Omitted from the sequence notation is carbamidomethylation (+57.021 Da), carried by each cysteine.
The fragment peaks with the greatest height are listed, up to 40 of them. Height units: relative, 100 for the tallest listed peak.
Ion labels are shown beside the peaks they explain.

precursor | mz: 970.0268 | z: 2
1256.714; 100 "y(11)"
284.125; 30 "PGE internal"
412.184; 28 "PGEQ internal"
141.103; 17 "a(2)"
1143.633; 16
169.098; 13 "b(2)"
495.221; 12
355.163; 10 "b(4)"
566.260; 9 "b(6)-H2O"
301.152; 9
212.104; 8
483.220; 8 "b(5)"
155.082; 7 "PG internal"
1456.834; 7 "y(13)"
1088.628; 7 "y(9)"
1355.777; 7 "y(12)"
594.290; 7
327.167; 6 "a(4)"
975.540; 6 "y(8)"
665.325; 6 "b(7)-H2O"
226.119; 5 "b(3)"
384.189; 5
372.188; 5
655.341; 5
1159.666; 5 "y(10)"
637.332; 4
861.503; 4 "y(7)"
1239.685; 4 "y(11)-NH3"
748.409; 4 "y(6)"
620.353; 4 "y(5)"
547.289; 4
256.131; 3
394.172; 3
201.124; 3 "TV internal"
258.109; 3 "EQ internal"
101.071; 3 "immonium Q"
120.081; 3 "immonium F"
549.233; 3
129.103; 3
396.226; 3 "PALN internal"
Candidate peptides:
- APGEQTVPALNLQNAFRI, probability 99%
Modified residues: none | Elemental formula: C86H139N25O26 | Mass error: +3.5 ppm | Cleavages seen: 12 of 17 | From protein: FACT complex subunit SPT16 (SUPT16H, Q9Y5B9) | Position in protein: 607-624 | Taxon: Homo sapiens | Precursor neutral mass: 1938.039 Da

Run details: Source species: Homo sapiens. Sample conditions: clinical group: histologically normal; time: adult; material: B cells; extract: basic reversed-phase peptide fractionation; method: basic reversed-phase fractionation, LTQ Orbitrap Velos; fraction: 07. Fragmentation = HCD.